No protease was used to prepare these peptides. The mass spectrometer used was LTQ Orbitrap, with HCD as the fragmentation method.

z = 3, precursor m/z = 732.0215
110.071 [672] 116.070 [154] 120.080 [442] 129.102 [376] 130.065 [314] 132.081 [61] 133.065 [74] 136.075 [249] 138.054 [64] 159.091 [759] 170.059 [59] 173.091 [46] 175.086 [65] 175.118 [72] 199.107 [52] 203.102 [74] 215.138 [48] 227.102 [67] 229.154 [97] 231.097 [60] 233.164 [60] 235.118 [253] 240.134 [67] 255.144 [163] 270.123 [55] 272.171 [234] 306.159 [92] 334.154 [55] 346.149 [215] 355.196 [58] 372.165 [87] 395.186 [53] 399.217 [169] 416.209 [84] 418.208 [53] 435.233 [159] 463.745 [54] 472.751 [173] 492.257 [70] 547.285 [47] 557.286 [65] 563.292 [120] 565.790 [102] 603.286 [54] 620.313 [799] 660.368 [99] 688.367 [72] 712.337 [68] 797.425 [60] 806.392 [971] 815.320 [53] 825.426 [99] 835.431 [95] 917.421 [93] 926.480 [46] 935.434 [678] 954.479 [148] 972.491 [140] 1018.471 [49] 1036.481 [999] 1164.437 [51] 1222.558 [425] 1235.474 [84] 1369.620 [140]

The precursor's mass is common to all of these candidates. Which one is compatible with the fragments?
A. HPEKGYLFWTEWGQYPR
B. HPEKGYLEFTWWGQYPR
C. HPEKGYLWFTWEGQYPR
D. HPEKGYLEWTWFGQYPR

A = HPEKGYLFWTEWGQYPR. b and y ions matched to peaks: 15 for A, 12 for B, 12 for C and 11 for D.

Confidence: high, 99%
Peaks accounted for:
* 110.071 = H immonium
* 120.080 = F immonium
* 136.075 = Y immonium
* 159.091 = W immonium
* 175.118 = y1+
* 199.107 = internal PE-CO
* 203.102 = internal TE-CO
* 227.102 = internal PE
* 231.097 = internal TE
* 235.118 = b2+
* 255.144 = y2-NH3+
* 272.171 = y2+
* 306.159 = internal FW-CO
* 334.154 = internal FW
* 346.149 = b3-H2O+
* 355.196 = internal PEK
* 372.165 = internal WGQ
* 395.186 = y6-NH3++
* 418.208 = y3-NH3+
* 435.233 = y3+
* 492.257 = b4+
* 563.292 = y4+
* 603.286 = y5-NH3+
* 620.313 = y5+
* 688.367 = internal PEKGYL
* 712.337 = b6+
* 797.425 = a7+
* 806.392 = y6+
* 825.426 = b7+
* 917.421 = y7-H2O+
* 935.434 = y7+
* 954.479 = b8-H2O+
* 972.491 = b8+
* 1018.471 = y8-H2O+
* 1036.481 = y8+
* 1222.558 = y9+
* 1369.620 = y10+